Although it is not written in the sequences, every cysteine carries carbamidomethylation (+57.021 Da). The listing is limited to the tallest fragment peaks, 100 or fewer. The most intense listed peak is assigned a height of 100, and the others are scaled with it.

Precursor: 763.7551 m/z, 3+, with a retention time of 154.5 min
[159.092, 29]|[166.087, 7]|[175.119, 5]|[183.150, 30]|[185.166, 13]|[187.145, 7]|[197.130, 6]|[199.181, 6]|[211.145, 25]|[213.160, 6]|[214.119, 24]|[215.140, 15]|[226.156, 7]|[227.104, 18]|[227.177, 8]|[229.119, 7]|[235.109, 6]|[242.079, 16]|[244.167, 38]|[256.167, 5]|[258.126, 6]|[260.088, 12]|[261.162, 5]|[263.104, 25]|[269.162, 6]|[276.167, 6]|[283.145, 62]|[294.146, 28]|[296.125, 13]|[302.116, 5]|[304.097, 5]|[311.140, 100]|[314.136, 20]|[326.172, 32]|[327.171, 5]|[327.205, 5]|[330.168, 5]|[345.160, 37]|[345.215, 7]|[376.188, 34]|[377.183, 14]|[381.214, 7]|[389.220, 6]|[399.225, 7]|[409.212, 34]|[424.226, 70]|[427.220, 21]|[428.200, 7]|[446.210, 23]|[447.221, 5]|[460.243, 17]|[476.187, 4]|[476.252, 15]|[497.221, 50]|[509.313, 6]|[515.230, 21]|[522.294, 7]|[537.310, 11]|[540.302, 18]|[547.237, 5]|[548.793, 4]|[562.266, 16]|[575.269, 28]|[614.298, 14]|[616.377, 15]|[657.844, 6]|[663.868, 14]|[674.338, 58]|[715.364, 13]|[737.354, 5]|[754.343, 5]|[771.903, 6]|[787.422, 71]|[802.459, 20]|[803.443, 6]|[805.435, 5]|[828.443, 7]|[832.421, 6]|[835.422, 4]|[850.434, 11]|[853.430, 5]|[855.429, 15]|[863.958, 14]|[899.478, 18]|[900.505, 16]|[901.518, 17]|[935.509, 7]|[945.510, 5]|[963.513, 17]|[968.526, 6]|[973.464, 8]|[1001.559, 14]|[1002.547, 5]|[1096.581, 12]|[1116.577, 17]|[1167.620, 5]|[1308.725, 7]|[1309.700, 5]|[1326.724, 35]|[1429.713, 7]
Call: YFILPESLPLDTLLVDDTPK
Confidence: 99%
Chemical formula: C108H169N21O33 | Error: +10.6 ppm | Intensity explained: 47% | Cleavages seen: 15 of 19 | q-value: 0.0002 | Observed mass: 2288.243 Da
Fragment matches: y_2-H2O 226.156 | y_2 244.167 | a_2 283.145 | PES-H2O internal 296.125 | b_2 311.140 | PES internal 314.136 | PLD internal 326.172 | y_3-H2O 327.205 | ESL internal 330.168 | y_3 345.215 | b_3 424.226 | LPES internal 427.220 | y_4 460.243 | a_4 509.313 | b_4 537.310 | PLDTL internal 540.302 | y_5 575.269 | y_12++ 663.868 | y_6 674.338 | y_7 787.422 | y_15++ 828.443 | b_7-H2O 832.421 | b_7 850.434 | y_8 900.505 | b_8-H2O 945.510 | b_8 963.513 | y_9 1001.559 | y_10 1116.577 | y_12-H2O 1308.725 | y_12-NH3 1309.700 | y_12 1326.724

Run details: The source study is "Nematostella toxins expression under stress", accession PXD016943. The sample derives from Nematostella vectensis. Sample conditions: material: whole polyps (3 females pooled); strain: North Carolina population; treatment: control (20 °C, normal conditions). Proteolysis was carried out with trypsin. The measurements used Q Exactive as the mass spectrometer and HCD for fragmentation.